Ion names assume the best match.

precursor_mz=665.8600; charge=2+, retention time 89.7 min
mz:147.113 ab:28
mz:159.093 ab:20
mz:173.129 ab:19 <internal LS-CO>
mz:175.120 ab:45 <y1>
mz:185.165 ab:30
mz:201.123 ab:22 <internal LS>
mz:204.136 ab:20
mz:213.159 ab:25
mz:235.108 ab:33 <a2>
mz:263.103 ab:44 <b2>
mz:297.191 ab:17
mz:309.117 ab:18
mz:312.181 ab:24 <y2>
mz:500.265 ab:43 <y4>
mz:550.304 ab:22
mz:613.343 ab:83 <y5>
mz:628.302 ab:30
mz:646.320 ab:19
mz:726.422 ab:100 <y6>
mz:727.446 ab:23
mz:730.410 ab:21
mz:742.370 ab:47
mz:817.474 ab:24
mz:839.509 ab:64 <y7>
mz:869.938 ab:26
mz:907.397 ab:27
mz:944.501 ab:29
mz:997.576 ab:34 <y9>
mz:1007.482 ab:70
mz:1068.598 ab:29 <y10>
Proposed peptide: FDAGTLLLSTHR
Match confidence: high, 99%
Other contenders: none in contention
Modified residues: none
Molecular formula: C59H95N17O18
Mass error: +1.0 ppm
Backbone bonds with an ion: 8 of 11
Residues whose order the peaks leave open: F1-D2, G4-T5, S9-T10
Apparently also in the isolation window: SRSDVTM(ox)NFDVENAVLGK, charge 3, m/z 666.66; its peaks: y1 147.11, y2 204.14, b6 646.32, y7 730.41, b8 907.40, y9 944.50

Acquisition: The sample was taken from Mus musculus. The enzyme used for digestion was trypsin. Recorded with HCD fragmentation (instrument: Orbitrap Exploris 480).